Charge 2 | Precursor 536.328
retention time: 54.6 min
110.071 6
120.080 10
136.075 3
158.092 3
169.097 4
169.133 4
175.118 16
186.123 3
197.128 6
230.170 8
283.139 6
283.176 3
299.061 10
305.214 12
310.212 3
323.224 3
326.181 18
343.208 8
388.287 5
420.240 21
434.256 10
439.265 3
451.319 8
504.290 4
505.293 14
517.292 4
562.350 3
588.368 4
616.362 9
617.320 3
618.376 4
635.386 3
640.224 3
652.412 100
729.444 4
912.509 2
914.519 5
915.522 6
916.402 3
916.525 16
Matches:
1. (+304.21)-DPVLPAR (high)
PTMs: a TMTpro tag on the N-terminus
Formula: C42[13C]7H83N11[15N]2O13
Calculated monoisotopic mass: 1070.6409 Da
Bond coverage: 5 of 6
Organism: Mus musculus
Peak annotations:
110.071 6 [unassigned]
120.080 10 [unassigned]
136.075 3 [unassigned]
158.092 3 [y1-NH3]
169.097 4 [internal PA]
169.133 4 [internal PV-CO]
175.118 16 [y1]
186.123 3 [unassigned]
197.128 6 [internal PV]
230.170 8 [unassigned]
283.139 6 [unassigned]
283.176 3 [unassigned]
299.061 10 [unassigned]
305.214 12 [cleaved tag]
310.212 3 [internal PVL]
323.224 3 [unassigned]
326.181 18 [y3-NH3]
343.208 8 [y3]
388.287 5 [unassigned]
420.240 21 [b1]
434.256 10 [unassigned]
439.265 3 [y4-NH3]
451.319 8 [unassigned]
504.290 4 [unassigned]
505.293 14 [unassigned]
517.292 4 [b2]
562.350 3 [unassigned]
588.368 4 [a3]
616.362 9 [b3]
617.320 3 [unassigned]
618.376 4 [unassigned]
635.386 3 [y6-NH3]
640.224 3 [unassigned]
652.412 100 [y6]
729.444 4 [b4]
912.509 2 [unassigned]
914.519 5 [unassigned]
915.522 6 [unassigned]
916.402 3 [unassigned]
916.525 16 [unassigned]

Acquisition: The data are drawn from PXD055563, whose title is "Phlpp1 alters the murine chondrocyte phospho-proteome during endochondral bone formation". The sample originates from Mus musculus. Conditions of this sample: material: chondrocytes; extract: total protein (unenriched); fraction: 10. Digestion enzyme: trypsin. Data acquired on Orbitrap Fusion Lumos.